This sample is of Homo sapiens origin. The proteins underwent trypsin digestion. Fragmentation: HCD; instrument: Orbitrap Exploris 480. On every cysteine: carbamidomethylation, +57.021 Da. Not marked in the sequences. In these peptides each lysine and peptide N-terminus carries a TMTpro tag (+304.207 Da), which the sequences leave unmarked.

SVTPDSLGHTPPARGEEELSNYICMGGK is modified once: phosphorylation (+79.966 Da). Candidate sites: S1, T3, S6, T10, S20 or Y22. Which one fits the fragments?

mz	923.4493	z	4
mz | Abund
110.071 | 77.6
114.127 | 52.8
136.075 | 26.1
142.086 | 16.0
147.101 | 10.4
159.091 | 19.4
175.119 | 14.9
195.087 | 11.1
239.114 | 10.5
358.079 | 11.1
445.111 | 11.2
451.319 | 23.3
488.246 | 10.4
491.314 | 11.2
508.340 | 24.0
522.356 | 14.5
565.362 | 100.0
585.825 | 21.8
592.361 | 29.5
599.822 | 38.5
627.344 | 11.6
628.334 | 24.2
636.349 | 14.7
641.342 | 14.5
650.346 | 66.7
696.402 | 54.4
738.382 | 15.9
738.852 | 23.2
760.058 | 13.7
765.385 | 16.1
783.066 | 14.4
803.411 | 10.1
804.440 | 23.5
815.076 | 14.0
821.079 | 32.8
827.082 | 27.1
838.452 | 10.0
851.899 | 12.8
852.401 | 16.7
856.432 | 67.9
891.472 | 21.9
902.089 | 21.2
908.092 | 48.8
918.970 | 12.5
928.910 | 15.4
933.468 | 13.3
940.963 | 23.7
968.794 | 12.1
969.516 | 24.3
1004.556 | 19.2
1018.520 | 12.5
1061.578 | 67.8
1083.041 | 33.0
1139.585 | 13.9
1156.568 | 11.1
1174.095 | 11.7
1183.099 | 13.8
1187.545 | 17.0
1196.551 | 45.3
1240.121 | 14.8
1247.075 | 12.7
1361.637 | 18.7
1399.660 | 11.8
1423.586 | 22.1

The fragment evidence, b21^3+ at 827.082, b20^2+ at 1183.099 and b21^2+ at 1240.121, agrees with Y22 but not with S20. The ions b10^2+ at 650.346, b18^2+ at 1083.041 and y18^2+ at 1196.551 fit Y22 and not T10. b10^2+ at 650.346, b8 at 1061.578 and y18^2+ at 1196.551 will fit Y22 but will not fit S6. Y22 is the modified position, so the peptide reads SVTPDSLGHTPPARGEEELSNY[Phospho]ICMGGK.

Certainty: near certain
What each peak is:
mz,ion
451.319,y1
508.340,y2
565.362,y3
696.402,y4
856.432,y5
969.516,y6
1196.551,y18^2+
1247.075,y19^2+
491.314,b2
592.361,b3
804.440,b5
891.472,b6
1004.556,b7
1061.578,b8
599.822,b9^2+
650.346,b10^2+
1018.520,b17^2+
1083.041,b18^2+
1139.585,b19^2+
760.058,b19^3+
1183.099,b20^2+
1240.121,b21^2+
827.082,b21^3+
1361.637,b22^2+
908.092,b22^3+
1187.545,y18-H2O^2+
641.342,b10-H2O^2+
1174.095,b20-H2O^2+
195.087,int(GH)
239.114,int(HT)
358.079,int(NY[Phospho])
445.111,int(SNY[Phospho])
110.071,immonium H
136.075,immonium Y